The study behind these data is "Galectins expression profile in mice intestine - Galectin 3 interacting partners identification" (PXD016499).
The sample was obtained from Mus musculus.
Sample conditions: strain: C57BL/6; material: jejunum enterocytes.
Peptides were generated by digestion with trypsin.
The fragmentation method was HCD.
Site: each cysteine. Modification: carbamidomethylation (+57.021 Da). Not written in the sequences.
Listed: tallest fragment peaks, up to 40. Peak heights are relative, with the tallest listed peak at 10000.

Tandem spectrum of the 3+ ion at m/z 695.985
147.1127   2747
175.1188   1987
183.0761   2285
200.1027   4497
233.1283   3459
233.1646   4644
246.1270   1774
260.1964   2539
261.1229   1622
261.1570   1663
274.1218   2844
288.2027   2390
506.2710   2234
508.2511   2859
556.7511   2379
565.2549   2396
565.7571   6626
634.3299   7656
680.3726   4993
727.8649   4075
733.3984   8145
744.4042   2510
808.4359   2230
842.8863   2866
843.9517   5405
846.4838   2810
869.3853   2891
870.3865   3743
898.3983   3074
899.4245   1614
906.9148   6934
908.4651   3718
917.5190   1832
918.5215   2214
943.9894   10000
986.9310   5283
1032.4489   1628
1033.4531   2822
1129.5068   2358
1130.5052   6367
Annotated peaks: 147.1127: y1, 260.1964: y2, 727.8649: y11²⁺, 842.8863: y13²⁺, 906.9148: y14²⁺, 986.9310: y15²⁺, 274.1218: b2, 898.3983: y14-NH3²⁺, 246.1270: a2
Interpretation: LCQDDLRDEMYCQVIK (0.90)
Modifications: only the fixed ones
Backbone bonds with an ion: 6 of 15
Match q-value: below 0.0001
From protein: Myosin XVB (Myo15b, I7HPW8)
Protein's organism: Mus musculus
Neutral mass: 2084.933 Da
Residues whose order the peaks leave open: L6-V14